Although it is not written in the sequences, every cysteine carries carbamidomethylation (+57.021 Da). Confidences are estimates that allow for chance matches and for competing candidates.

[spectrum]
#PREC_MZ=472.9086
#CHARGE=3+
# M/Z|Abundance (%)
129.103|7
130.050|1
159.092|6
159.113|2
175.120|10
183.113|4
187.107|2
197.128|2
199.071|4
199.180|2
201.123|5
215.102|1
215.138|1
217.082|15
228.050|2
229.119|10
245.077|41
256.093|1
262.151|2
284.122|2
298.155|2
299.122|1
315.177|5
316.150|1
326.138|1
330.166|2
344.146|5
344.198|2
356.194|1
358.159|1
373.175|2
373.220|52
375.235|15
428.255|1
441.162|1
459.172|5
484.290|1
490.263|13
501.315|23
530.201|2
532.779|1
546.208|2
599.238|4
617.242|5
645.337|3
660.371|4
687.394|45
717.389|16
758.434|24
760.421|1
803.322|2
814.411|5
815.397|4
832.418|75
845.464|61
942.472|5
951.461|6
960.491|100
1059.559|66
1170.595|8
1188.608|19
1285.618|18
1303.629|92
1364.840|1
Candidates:
1. LN[Deamidated]EVDSAWKPTR (fairly confident, 90%)
Mods: deamidation on N2 | Bond coverage: 10 of 11 | Order taken from the database: P10-T11
Labelled peaks: Imm-W at 159.092, y1 at 175.120, int(VD-28) at 187.107, a2 at 201.123, int(VD) at 215.102, int(N[Deamidated]E-28) at 217.082, b2 at 229.119, int(N[Deamidated]E) at 245.077, a3 at 330.166, int(N[Deamidated]EV) at 344.146, y5^2+ at 344.198, y3-17 at 356.194, b3 at 358.159, int(VDSA) at 373.175, y3 at 373.220, int(N[Deamidated]EVD) at 459.172, y4-17 at 484.290, y4 at 501.315, y5 at 687.394, y6 at 758.434, y7 at 845.464, y8-18 at 942.472, y8 at 960.491, y9 at 1059.559, y10-18 at 1170.595, y10 at 1188.608, y11-18 at 1285.618, y11 at 1303.629

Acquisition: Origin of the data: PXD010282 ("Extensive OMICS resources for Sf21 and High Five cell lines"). The study's record names Spodoptera frugiperda and Trichoplusia ni. The sample: strain: High Five; material: cells; extract: tryptic peptides, high pH reversed-phase prefractionated; method: MaxQuant Andromeda peak list, HCD FTMS. The digesting enzyme was trypsin. Where isotope peaks gave a fragment's charge, it was converted to its singly charged m/z.